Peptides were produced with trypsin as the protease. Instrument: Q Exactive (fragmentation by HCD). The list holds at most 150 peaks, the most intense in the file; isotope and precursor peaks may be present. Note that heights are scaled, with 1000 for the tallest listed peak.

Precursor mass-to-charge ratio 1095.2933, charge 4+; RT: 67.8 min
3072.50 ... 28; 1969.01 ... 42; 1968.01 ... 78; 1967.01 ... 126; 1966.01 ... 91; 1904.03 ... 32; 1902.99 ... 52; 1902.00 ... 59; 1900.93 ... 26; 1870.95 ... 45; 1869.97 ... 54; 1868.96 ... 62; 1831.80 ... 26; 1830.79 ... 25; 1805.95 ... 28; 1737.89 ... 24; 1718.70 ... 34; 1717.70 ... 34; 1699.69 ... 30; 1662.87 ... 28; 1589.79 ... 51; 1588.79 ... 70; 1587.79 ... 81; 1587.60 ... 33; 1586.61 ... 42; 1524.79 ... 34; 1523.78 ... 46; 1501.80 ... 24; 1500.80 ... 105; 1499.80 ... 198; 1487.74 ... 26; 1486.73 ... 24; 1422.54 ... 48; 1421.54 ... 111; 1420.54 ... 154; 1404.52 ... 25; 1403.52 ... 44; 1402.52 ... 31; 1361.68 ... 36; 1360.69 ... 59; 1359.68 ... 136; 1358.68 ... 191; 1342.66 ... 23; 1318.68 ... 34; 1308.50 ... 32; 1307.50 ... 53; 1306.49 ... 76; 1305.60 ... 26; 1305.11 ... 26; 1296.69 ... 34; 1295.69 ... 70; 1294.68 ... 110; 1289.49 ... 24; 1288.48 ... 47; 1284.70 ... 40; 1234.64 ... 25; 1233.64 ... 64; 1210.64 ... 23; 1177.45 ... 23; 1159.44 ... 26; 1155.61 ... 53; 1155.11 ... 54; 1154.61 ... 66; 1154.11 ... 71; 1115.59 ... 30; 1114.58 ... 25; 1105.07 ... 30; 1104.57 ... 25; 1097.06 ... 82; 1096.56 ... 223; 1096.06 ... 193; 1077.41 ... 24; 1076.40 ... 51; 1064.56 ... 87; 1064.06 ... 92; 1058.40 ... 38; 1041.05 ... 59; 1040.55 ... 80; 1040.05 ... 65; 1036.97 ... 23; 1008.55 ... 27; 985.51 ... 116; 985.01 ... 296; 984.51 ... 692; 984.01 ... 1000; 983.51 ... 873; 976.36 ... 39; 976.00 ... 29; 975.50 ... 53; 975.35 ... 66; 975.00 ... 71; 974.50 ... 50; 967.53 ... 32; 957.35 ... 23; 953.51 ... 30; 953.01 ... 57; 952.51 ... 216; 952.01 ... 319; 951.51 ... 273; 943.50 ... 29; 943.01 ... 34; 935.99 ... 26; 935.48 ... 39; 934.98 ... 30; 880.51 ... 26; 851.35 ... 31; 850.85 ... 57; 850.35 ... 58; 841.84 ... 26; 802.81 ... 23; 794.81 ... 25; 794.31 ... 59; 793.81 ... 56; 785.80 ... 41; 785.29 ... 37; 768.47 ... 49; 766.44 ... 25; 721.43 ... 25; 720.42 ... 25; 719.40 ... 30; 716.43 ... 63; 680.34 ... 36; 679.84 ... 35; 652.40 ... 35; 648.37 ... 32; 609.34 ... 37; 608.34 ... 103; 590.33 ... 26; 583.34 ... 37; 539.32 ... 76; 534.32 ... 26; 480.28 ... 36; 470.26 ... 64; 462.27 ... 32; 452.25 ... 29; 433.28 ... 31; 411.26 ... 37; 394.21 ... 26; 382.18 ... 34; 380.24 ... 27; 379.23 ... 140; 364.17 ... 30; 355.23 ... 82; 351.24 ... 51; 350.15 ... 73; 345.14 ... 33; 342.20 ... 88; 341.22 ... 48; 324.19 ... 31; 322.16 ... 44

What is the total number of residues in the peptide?
38 residues.

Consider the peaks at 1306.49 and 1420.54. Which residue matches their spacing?
Taking the difference yields 114.05, in agreement with asparagine (N), residue mass 114.04.

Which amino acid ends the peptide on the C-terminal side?
Lysine, i.e. K.

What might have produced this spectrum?
YWTDM[+15.9949]DFTTENPSLIQIVELPPAITQPM[+15.9949]FTFANTGTKK
Probability correct: 0.99

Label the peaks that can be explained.
y18^2+ isotope at 984.01, y18^2+ at 983.51, y18^2+ 2nd isotope at 984.51, y18-CH4SO^2+ isotope at 952.01, y18^2+ 3rd isotope at 985.01, y18-CH4SO^2+ at 951.51, y18-CH4SO^2+ 2nd isotope at 952.51, y12 at 1358.68, b11 at 1420.54, internal LPPA at 379.23, y12 isotope at 1359.68, y18 isotope at 1967.01, b11 isotope at 1421.54, y12-CH4SO at 1294.68, internal PPAITQ at 608.34, y18 at 1966.01, internal IVE at 342.20, internal LIQ at 355.23, y14 at 1587.79, y19^2+ isotope at 1040.55, y18 2nd isotope at 1968.01, b10 at 1306.49, internal PSLIQ at 539.32, b2 at 350.15, y21^2+ at 1154.11, y18-NH3^2+ at 975.00, y12-CH4SO isotope at 1295.69, y14 isotope at 1588.79, y21^2+ isotope at 1154.61, b7 at 975.35, y19^2+ at 1040.05, internal QIVE at 470.26, y17 at 1868.96, y19^2+ 2nd isotope at 1041.05, y18-CH4SO at 1902.00, y12 2nd isotope at 1360.69, y18-CH4SO^2+ 3rd isotope at 953.01, y21^2+ 2nd isotope at 1155.11, y17 isotope at 1869.97, y18-NH3^2+ isotope at 975.50, y21^2+ 3rd isotope at 1155.61, b10 isotope at 1307.50, y18-CH4SO isotope at 1902.99, y14 2nd isotope at 1589.79, b8 at 1076.40, y18-H2O^2+ at 974.50, internal QIV at 341.22, b11 2nd isotope at 1422.54, b10-H2O at 1288.48, y14-CH4SO at 1523.78, b11-NH3 at 1403.52, a2 at 322.16, y18 3rd isotope at 1969.01, b13-H2O at 1586.61, b7 isotope at 976.36, y17^2+ isotope at 935.48, b8-H2O at 1058.40, internal PPAITQ isotope at 609.34, internal PSLI at 411.26, y12^2+ isotope at 680.34, internal PPAIT at 480.28, internal PSLIQI at 652.40, y12^2+ at 679.84, y12-CH4SO 2nd isotope at 1296.69, b14 isotope at 1718.70, y14-CH4SO isotope at 1524.79, b14 at 1717.70, internal TEN at 345.14, b13-H2O isotope at 1587.60, y9 at 967.53, b10 2nd isotope at 1308.50, y6 at 648.37, b11-H2O at 1402.52, y4 at 433.28, internal IVE-H2O at 324.19, y17^2+ at 934.98, y10 isotope at 1115.59, b14-H2O at 1699.69, y7 at 719.40, y20^2+ isotope at 1105.07, y18-NH3^2+ 2nd isotope at 976.00, internal LPPA isotope at 380.24, y17^2+ 2nd isotope at 935.99, b15 isotope at 1831.80, y13 isotope at 1487.74, y5 at 534.32, b9-H2O at 1159.44, b11-NH3 isotope at 1404.52, y20^2+ at 1104.57, b15 at 1830.79, y10 at 1114.58, b10-H2O isotope at 1289.49, b8 isotope at 1077.41, y13 at 1486.73, b7-H2O at 957.35, b9 at 1177.45, y22^2+ at 1210.64